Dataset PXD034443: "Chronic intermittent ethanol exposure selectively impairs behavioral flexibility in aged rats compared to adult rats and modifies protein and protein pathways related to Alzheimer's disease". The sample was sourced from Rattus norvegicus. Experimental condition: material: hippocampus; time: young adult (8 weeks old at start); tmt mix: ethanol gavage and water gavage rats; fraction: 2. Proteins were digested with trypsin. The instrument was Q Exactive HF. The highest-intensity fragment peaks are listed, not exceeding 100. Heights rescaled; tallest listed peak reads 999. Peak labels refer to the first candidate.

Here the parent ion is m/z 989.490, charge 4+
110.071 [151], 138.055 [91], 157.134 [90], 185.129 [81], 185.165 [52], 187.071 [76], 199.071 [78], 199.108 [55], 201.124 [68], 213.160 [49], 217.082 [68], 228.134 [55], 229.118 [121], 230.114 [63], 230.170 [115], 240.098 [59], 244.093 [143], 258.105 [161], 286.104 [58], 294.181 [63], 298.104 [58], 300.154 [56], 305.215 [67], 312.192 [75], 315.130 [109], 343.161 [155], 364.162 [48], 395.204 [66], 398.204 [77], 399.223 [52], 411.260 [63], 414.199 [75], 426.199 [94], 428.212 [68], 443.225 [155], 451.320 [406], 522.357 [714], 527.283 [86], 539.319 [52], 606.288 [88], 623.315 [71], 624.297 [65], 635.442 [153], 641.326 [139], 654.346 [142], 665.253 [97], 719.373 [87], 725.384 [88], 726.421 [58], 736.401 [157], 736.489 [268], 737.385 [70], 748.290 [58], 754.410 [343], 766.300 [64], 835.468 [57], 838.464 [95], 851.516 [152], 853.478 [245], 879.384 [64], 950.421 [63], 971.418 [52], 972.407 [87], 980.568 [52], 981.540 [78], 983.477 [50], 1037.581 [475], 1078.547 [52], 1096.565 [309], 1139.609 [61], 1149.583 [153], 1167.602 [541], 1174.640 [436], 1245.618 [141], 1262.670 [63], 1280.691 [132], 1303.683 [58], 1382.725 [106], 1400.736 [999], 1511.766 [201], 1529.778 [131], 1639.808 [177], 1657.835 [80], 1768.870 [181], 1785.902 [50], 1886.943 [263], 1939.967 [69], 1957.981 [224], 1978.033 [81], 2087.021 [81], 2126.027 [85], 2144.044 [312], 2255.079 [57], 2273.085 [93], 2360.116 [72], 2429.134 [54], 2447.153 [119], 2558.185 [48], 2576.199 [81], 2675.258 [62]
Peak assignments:
451.32 → y1 +K(tmtpro)
522.36 → y2 +A
635.44 → y3 +I
736.49 → y4 +T
851.52 → y5 +D
980.57 → y6 +E
1037.58 → y7 +G
1174.64 → y8 +H
1303.68 → y9 +E
1400.74 → y10 +P
1529.78 → y11 +E
1657.84 → y12 +Q
1785.90 → y13 +Q
1886.94 → y14 +T
1957.98 → y15 +A
2087.02 → y16 +E
2144.04 → y17 +G
2273.09 → y18 +E
2360.12 → y19 +S
2447.15 → y20 +S
2576.20 → y21 +E
2675.26 → y22 +V
185.13 → b2 +LA
443.23 → b5 +SGN
641.33 → b7 +PT
754.41 → b8 +I
853.48 → b9 +V
981.54 → b10 +Q
1096.57 → b11 +D
1167.60 → b12 +A
1280.69 → b13 +I
1382.73 → y10-H2O
1511.77 → y11-H2O
1768.87 → y13-NH3
1939.97 → y15-H2O
2126.03 → y17-H2O
2255.08 → y18-H2O
2429.13 → y20-H2O
2558.19 → y21-H2O
426.20 → b5-NH3
623.32 → b7-H2O
624.30 → b7-NH3
736.40 → b8-H2O
737.39 → b8-NH3
835.47 → b9-H2O
1078.55 → b11-H2O
1149.58 → b12-H2O
1262.67 → b13-H2O
157.13 → a2
1139.61 → a12
185.17 → int(IV-CO)
187.07 → int(DA)
199.07 → int(ES-H2O)
199.11 → int(PT)
201.12 → int(VE-CO)
213.16 → int(IV)
217.08 → int(ES)
228.13 → int(VQ)
229.12 → int(VE)
230.11 → int(TQ)
244.09 → int(QD)
294.18 → int(PTI-H2O)
300.15 → int(DAI)
312.19 → int(PTI)
315.13 → int(QDA)
343.16 → int(VQD)
364.16 → int(PEH)
399.22 → int(DAIV)
411.26 → int(PTIV)
414.20 → int(VQDA)
428.21 → int(QDAI)
539.32 → int(PTIVQ)
654.35 → int(PTIVQD)
665.25 → int(PEHGED)
110.07 → immonium H
305.22 → whole tag
Top hit: LASGNPTIVQDAIVESSEGEATQQEPEHGEDTIAK(tmtpro)
Reliability: firm
Competing matches: nothing close
Chemical formula: C160[13C]7H269N43[15N]2O65 | Calculated monoisotopic mass: 3953.9303 Da | Explained intensity: 85% | Cleavages seen: 30 of 34 | Residues whose order the peaks leave open: L1-A2, S3-N5, P6-T7